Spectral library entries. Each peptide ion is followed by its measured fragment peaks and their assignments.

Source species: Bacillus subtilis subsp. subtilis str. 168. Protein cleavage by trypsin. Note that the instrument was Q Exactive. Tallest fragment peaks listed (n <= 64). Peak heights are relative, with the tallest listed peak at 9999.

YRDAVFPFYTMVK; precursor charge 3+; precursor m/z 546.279
<peaks>
> 101.07|246
> 103.05|544
> 104.05|590 <imm M>
> 110.07|563
> 120.08|9999 <imm F>
> 127.09|790
> 129.10|1266 <y1-H2O>
> 130.07|275
> 130.09|783 <y1-NH3>
> 132.08|304
> 136.08|732 <imm Y>
> 141.10|990
> 143.12|1648
> 147.11|1340 <y1>
> 155.08|1128
> 157.10|377
> 158.10|772
> 159.09|2649
> 167.08|275
> 169.10|1648
> 171.11|723
> 173.13|298
> 185.09|430
> 186.09|251
> 186.12|2066
> 187.11|251
> 187.14|253
> 201.12|255
> 203.12|6415
> 212.10|349
> 214.12|1633
> 217.13|723
> 235.07|487
> 238.12|654
> 244.11|255
> 245.13|385
> 246.09|1001
> 246.18|286 <y2>
> 256.13|698
> 260.20|531
> 283.14|3027
> 301.15|1052
> 303.15|284 <b2-NH3>
> 325.15|251
> 341.16|637
> 345.16|340
> 370.17|735
> 430.21|363
> 464.23|363
> 506.23|913 <b4>
> 534.24|308
> 577.31|662 <a5>
> 605.30|1991 <b5>
> 641.33|687 <y5>
> 678.43|251
> 724.38|683 <a6>
> 752.38|1023 <b6>
> 831.46|240
> 856.38|532
> 885.45|707 <y7>
> 901.39|393
> 920.54|926
> 972.43|437
> 1091.65|2268
</peaks>
Chance of being right: 0.99

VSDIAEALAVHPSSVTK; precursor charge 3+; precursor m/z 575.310
<peaks>
> 102.06|764 <imm E>
> 110.07|6410 <imm H>
> 114.09|482
> 119.05|693
> 120.08|2054
> 127.09|725
> 129.10|2029 <y1-H2O>
> 130.09|662 <y1-NH3>
> 136.08|9999
> 141.10|987
> 147.11|724 <y1>
> 156.08|1214
> 157.10|642
> 158.14|1390
> 159.11|1424 <a2>
> 169.10|1423 <b2-H2O>
> 183.11|456
> 186.12|4975
> 187.11|699 <b2>
> 199.11|2023
> 201.09|878
> 201.12|2578
> 210.81|1000
> 214.12|1102
> 215.14|588
> 221.13|713
> 225.12|558
> 227.10|3047
> 229.12|857
> 243.13|920
> 248.16|483 <y2>
> 251.10|693
> 253.09|1835
> 257.14|1335
> 272.12|1017 <AEA internal>
> 284.13|2223 <b3-H2O>
> 297.16|652
> 302.13|1434 <b3>
> 336.13|688
> 340.19|665
> 364.13|2644
> 382.14|4111
> 400.16|1795
> 487.30|540
> 492.30|486
> 511.19|790
> 515.19|583
> 529.20|751
> 538.26|1368
> 558.34|936
> 618.35|2282 <y6>
> 626.22|1238
> 644.23|2856
> 687.37|877
> 755.40|1111 <y7>
> 807.30|463
> 834.44|1160
> 854.46|503 <y8>
> 876.32|641
> 889.48|454
> 925.50|1124 <y9>
> 935.49|4575
> 963.42|952
> 1109.63|519 <y11>
</peaks>
Chance of being right: 0.99

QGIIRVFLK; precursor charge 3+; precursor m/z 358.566
<peaks>
> 112.09|529 <imm R-NH3>
> 120.08|5322 <imm F>
> 129.10|9999 <y1-H2O>
> 130.09|9389 <y1-NH3>
> 141.07|564
> 143.12|1980
> 147.11|7489 <y1>
> 168.08|1566 <b2-H2O>
> 169.06|699 <b2-NH3>
> 186.61|432
> 199.18|2242 <II-CO internal>
> 210.55|2937
> 210.57|616
> 227.18|1427 <II internal>
> 245.13|540
> 246.18|1568
> 253.17|803
> 254.15|1444
> 260.20|1402 <y2>
> 275.68|690 <b5-H2O^2>
> 331.72|793 <y5^2>
> 341.92|453
> 375.25|536
> 384.75|809
> 388.26|1056 <y6^2>
> 398.74|514 <b7-H2O^2>
> 407.26|553 <y3>
> 471.30|480
> 488.33|1470
> 490.31|2441
> 516.33|1894 <IRVF internal>
> 551.33|1577 <b5-NH3>
> 570.31|505
> 601.42|937
> 603.39|856
> 622.40|466
> 629.41|967
> 769.47|581
> 796.49|590
> 797.47|1147 <b7-NH3>
</peaks>
Chance of being right: 0.99

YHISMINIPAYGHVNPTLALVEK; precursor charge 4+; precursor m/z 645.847
<peaks>
> 102.06|523 <imm E>
> 104.05|1028 <imm M>
> 110.07|2824 <imm H>
> 120.08|2229
> 129.10|4472 <y1-H2O>
> 130.09|2014 <y1-NH3>
> 136.08|3117 <imm Y>
> 141.10|1672 <PA-CO internal>
> 147.11|3308 <y1>
> 157.13|1045 <LA-CO internal>
> 169.10|1960 <PA internal>
> 183.11|630
> 183.15|735 <IP-CO internal>
> 185.13|637 <LA internal>
> 185.17|635
> 195.09|823 <GH internal>
> 197.13|614 <TL-H2O internal>
> 199.18|1428
> 200.14|852 <IN-CO internal>
> 211.14|759 <IP internal>
> 211.76|752
> 215.14|869 <TL internal>
> 227.17|631
> 228.13|1257 <IN internal>
> 233.16|943
> 240.13|825
> 247.11|618
> 258.15|2307 <y2-H2O>
> 276.16|2778 <y2>
> 301.13|4875 <b2>
> 302.65|729
> 332.16|646 <PAY internal>
> 366.17|524
> 370.18|569
> 375.22|1525 <y3>
> 414.21|4528 <b3>
> 483.23|623 <b4-H2O>
> 488.31|509 <y4>
> 498.25|1199
> 501.25|1127 <b4>
> 516.77|656
> 526.24|4030 <PAYGH internal>
> 561.29|957
> 614.28|2734 <b5-H2O>
> 625.30|2170
> 632.28|3037 <b5>
> 672.42|784 <y6>
> 720.89|632 <y13^2>
> 728.33|508
> 739.35|1819
> 745.37|2756 <b6>
> 746.36|645
> 831.42|737 <a7>
> 859.42|9999 <b7>
> 870.53|3723 <y8>
> 984.57|2951 <y9>
> 1083.64|944 <y10>
> 1121.57|2400
> 1234.66|1620
> 1277.72|656 <y12>
> 1290.65|1739
> 1333.71|861
> 1511.83|1488 <y14>
> 1608.88|7753 <y15>
</peaks>
Chance of being right: 0.99

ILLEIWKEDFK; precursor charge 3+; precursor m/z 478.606
<peaks>
> 100.03|479
> 104.05|573
> 110.07|571
> 110.89|527
> 114.88|515
> 120.08|1193 <imm F>
> 124.75|499
> 129.10|5102 <y1-H2O>
> 130.09|1572 <y1-NH3>
> 131.08|1784
> 138.09|561
> 147.11|2268 <y1>
> 159.08|935
> 159.09|918 <imm W>
> 166.75|525
> 175.12|1098
> 185.16|1433
> 199.18|9999 <a2>
> 201.97|543
> 210.57|3484
> 210.60|534
> 213.16|814
> 215.14|3408 <LE-CO internal>
> 227.18|3527 <b2>
> 243.13|4597 <LE internal>
> 294.18|4389 <y2>
> 356.22|1686 <LLE internal>
> 515.30|2323
> 666.35|1061 <y5>
> 852.42|2353 <y6>
> 963.77|604
> 965.51|1492 <y7>
> 1095.55|664
</peaks>
Chance of being right: 0.99